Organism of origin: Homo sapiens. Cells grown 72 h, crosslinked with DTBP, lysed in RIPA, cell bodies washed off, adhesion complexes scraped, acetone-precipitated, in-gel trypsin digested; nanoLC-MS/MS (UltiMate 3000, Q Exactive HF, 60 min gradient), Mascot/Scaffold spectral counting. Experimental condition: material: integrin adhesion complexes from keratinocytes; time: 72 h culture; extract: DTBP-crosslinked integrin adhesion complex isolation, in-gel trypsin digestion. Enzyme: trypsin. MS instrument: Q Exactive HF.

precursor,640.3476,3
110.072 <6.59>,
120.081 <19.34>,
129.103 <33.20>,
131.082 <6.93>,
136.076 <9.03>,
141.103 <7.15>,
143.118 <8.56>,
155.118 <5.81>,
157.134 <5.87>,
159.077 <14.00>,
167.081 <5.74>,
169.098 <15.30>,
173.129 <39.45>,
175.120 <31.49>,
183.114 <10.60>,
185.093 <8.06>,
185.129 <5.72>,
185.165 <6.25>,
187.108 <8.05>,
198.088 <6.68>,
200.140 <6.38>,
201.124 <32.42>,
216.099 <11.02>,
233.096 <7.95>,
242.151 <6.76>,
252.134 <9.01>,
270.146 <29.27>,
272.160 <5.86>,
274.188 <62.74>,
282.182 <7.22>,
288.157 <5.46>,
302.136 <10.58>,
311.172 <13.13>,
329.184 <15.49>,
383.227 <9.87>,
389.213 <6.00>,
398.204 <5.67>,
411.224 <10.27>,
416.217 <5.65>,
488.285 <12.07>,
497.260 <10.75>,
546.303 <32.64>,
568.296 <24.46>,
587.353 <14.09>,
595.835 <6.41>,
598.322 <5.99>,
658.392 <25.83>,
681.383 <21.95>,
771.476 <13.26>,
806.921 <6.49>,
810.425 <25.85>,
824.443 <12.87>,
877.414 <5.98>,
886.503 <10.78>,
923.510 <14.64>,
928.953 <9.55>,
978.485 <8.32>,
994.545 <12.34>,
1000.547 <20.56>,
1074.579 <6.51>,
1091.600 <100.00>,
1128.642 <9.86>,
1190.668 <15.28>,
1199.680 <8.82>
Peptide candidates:
1) TGISDVFAKNDLAVVDVR (99%)
Modifications: none | Theoretical neutral mass: 1918.0160 Da | Species: Homo sapiens | Order not fixed by the main ion series: T1-G2, S4-F7
Annotation: 175.12: y1 | 274.19: y2 | 389.21: y3 | 488.29: y4 | 587.35: y5 | 658.39: y6 | 771.48: y7 | 886.50: y8 | 1000.55: y9 | 1128.64: y10 | 1199.68: y11 | 824.44: y15++ | 159.08: b2 | 272.16: b3 | 131.08: a2 | 302.14: int. SDV | 120.08: F immonium